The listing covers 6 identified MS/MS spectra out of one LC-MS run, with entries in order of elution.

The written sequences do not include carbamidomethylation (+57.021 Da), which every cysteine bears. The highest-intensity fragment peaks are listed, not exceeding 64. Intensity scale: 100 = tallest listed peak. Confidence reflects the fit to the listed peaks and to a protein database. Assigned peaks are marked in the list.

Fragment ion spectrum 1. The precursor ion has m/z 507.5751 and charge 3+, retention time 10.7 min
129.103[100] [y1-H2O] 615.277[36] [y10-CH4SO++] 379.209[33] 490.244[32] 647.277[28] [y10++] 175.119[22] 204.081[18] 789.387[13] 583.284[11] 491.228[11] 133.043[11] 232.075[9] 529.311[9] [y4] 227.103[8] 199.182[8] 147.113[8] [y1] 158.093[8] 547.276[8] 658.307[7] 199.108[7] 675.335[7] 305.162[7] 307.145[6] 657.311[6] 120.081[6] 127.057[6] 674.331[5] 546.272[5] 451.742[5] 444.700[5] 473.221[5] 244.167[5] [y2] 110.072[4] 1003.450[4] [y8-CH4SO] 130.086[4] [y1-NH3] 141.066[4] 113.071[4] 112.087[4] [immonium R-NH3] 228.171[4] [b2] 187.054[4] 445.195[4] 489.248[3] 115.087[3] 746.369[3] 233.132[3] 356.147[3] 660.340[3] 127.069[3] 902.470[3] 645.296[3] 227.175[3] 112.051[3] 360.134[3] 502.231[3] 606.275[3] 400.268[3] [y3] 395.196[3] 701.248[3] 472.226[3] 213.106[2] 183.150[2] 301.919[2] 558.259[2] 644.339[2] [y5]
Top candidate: VKPEEM[Oxidation]M[Oxidation]DERPK
How sure: 0.90
PTMs: oxidation on M6 and oxidation on M7
Calculated monoisotopic mass: 1519.7011 Da
Error: +1.6 ppm
Bonds covered: 6 of 11
Protein's organism: Homo sapiens

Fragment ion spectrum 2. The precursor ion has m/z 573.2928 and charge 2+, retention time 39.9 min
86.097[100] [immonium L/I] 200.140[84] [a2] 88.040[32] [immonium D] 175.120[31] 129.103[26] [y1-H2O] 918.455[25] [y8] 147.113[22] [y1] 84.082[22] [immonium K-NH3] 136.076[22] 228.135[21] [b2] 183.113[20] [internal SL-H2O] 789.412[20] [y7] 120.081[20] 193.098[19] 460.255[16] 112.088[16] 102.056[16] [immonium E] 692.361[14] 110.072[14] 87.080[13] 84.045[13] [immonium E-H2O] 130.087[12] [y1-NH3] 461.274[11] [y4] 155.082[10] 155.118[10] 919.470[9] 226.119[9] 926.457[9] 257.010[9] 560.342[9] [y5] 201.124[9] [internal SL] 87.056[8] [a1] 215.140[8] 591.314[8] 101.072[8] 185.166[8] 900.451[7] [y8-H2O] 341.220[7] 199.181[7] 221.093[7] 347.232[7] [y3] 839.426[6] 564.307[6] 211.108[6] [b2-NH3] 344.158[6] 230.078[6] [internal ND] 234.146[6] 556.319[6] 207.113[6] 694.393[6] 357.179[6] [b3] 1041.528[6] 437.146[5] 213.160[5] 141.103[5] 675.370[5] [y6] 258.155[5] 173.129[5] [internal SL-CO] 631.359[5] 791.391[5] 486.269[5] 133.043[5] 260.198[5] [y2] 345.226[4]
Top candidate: NLENDVNSLK
How sure: 0.99
PTMs: none
Calculated monoisotopic mass: 1144.5724 Da
Error: -1.2 ppm
Bonds covered: 8 of 9
Protein's organism: Homo sapiens

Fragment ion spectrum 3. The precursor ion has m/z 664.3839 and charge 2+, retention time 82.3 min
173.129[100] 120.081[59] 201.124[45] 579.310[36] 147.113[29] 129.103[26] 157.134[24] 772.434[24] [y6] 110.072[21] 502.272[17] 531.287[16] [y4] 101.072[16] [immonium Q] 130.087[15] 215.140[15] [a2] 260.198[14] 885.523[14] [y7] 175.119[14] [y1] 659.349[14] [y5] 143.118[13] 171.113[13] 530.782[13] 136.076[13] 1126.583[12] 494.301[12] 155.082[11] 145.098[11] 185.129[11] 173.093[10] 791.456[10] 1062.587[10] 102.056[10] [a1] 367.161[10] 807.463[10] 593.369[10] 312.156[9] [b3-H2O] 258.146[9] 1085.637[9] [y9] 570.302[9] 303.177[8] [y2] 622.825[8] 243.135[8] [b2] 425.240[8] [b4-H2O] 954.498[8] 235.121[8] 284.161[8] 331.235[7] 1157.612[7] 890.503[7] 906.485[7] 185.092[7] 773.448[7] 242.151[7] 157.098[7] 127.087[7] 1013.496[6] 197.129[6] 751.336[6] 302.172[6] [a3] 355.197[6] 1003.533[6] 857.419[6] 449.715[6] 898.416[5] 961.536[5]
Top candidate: ELSLLLQVEQR
How sure: 0.99
PTMs: none
Calculated monoisotopic mass: 1326.7507 Da
Error: +1.9 ppm
Bonds covered: 7 of 10
Protein's organism: Homo sapiens
Probable second peptide in the scan: TVTAM[Oxidation]DVVYALK, 2+, precursor 663.85. Ions: 147.113 [y1], 201.124 [b2], 260.198 [y2], 331.235 [y3], 494.301 [y4], 593.369 [y5], 807.463 [y7], 954.498 [y8], 1126.583 [y10]

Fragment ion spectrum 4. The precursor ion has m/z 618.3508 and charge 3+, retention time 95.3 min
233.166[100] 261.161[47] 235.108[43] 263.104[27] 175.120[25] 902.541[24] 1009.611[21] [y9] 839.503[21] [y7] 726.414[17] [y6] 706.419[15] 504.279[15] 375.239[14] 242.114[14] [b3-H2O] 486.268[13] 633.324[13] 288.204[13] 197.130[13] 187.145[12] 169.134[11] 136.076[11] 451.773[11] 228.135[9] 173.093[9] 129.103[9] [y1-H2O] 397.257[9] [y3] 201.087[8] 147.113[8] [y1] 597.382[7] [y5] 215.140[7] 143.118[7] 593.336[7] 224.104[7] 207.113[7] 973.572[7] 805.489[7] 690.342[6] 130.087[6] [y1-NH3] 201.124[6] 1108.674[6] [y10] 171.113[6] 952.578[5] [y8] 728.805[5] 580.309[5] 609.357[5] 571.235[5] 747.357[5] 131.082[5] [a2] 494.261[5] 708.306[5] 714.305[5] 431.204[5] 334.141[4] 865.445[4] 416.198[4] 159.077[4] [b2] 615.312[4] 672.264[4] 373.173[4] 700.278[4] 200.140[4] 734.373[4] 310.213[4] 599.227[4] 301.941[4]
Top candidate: GTTLTAAEVGIIESIHLK
How sure: 0.99
PTMs: none
Calculated monoisotopic mass: 1852.0306 Da
Error: -0.0 ppm
Bonds covered: 9 of 17
Protein's organism: Homo sapiens
Probable second peptide in the scan: DFAPVIVEAFK, 2+, precursor 618.34. Ions: 263.104 [b2], 334.141 [b3], 494.261 [y4], 706.419 [y6], 805.489 [y7], 902.541 [y8], 973.572 [y9]

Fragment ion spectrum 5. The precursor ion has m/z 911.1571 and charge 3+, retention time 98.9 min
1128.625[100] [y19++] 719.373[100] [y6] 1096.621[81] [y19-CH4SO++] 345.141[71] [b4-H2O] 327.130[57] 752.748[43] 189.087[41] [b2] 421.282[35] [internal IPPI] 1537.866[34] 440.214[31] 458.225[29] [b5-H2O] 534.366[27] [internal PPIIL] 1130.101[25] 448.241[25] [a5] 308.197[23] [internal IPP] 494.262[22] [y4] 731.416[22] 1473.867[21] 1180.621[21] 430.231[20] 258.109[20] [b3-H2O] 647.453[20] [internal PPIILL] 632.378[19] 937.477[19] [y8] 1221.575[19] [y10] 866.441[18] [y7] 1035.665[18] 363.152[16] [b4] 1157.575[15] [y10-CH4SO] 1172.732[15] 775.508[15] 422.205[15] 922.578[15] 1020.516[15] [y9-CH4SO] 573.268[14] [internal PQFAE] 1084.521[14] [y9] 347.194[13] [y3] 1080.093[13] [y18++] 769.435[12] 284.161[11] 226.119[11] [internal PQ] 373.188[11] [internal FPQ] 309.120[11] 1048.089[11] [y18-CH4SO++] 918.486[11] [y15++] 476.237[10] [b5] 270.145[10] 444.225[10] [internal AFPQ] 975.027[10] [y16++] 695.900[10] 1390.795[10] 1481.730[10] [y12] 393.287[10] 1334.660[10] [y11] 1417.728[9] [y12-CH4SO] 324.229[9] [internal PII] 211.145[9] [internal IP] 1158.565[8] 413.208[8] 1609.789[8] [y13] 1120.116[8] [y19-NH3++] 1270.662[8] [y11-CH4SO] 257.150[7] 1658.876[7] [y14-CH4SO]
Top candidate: TSSSIPPIILLQFLHM[Oxidation]AFPQFAEK
How sure: 0.99
PTMs: oxidation on M16
Calculated monoisotopic mass: 2730.4455 Da
Error: +1.5 ppm
Bonds covered: 16 of 23
Protein's organism: Homo sapiens

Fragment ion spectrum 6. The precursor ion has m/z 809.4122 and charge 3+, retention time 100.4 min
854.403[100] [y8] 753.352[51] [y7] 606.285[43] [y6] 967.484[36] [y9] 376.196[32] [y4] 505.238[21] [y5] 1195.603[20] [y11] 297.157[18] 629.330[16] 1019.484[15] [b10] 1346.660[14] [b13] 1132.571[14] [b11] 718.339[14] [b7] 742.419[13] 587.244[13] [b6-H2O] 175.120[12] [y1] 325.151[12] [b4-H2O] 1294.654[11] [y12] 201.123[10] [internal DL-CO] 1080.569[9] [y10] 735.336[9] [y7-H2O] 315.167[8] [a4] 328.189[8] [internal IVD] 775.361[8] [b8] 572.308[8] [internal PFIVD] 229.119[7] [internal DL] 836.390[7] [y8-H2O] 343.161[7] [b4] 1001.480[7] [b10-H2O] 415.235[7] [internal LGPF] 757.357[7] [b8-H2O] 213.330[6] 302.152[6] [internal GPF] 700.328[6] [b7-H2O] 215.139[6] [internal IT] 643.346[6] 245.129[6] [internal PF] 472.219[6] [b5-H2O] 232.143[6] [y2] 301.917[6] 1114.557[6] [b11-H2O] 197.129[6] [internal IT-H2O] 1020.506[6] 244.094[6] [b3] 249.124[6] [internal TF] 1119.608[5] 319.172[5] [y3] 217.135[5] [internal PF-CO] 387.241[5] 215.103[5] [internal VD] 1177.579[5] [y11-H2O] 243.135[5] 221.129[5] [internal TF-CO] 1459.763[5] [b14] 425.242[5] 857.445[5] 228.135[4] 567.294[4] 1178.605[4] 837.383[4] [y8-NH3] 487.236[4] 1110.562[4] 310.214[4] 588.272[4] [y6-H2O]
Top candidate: EGGVFDLGPFIVDLITFTEGSGR
How sure: 0.99
PTMs: none
Calculated monoisotopic mass: 2425.2165 Da
Error: -0.7 ppm
Bonds covered: 17 of 22
Protein's organism: Homo sapiens

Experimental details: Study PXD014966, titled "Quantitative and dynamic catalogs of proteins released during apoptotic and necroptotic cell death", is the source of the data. Taxonomy: Homo sapiens. The study maps proteins released by human myeloid cells undergoing TNF-induced apoptosis or necroptosis using label-free proteomics in time-course experiments. These runs are total proteomes of cells treated with vehicle, a caspase inhibitor, or TNF plus a SMAC mimetic for 1 to 7 hours. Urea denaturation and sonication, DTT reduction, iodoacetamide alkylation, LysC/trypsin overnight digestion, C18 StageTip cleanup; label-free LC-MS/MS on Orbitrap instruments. Sample details: time: 1 h; method: label-free. Enzyme: trypsin. Fragmentation by HCD.